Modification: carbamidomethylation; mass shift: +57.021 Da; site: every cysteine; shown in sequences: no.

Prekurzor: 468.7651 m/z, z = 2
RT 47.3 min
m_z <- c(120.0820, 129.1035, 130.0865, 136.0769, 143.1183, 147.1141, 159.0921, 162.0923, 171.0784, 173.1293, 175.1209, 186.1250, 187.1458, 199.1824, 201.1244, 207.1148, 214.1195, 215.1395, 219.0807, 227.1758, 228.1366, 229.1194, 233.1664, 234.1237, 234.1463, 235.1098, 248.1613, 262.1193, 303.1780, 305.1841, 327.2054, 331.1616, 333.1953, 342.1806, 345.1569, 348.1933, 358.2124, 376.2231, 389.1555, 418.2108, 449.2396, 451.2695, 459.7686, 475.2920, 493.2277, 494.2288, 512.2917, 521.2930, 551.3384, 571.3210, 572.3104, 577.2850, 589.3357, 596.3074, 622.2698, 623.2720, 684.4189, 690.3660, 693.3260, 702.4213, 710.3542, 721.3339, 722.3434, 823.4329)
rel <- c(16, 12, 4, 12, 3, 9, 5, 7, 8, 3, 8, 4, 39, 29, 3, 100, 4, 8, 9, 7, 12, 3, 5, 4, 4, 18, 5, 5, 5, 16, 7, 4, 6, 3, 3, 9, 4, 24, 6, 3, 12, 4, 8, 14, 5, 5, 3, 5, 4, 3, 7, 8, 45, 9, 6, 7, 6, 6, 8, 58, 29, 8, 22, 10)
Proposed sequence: LLNFTNSK
Reliability: very high, 99%
Mods: none
Precursor mass error: +8.5 ppm
Matched intensity: 29%
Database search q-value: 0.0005
Order taken from the database: none
Annotation: 120.0820 immonium F, 129.1035 y1-H2O, 130.0865 y1-NH3, 147.1141 y1, 199.1824 a2, 227.1758 b2, 234.1463 y2, 331.1616 y3-NH3, 348.1933 y3, 449.2396 y4, 571.3210 b5-H2O, 572.3104 b5-NH3, 589.3357 b5, 596.3074 y5, 693.3260 y6-NH3, 710.3542 y6, 823.4329 y7

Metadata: Proteins were subjected to digestion with trypsin. Spectra were acquired by HCD fragmentation; the instrument was Orbitrap Fusion Lumos.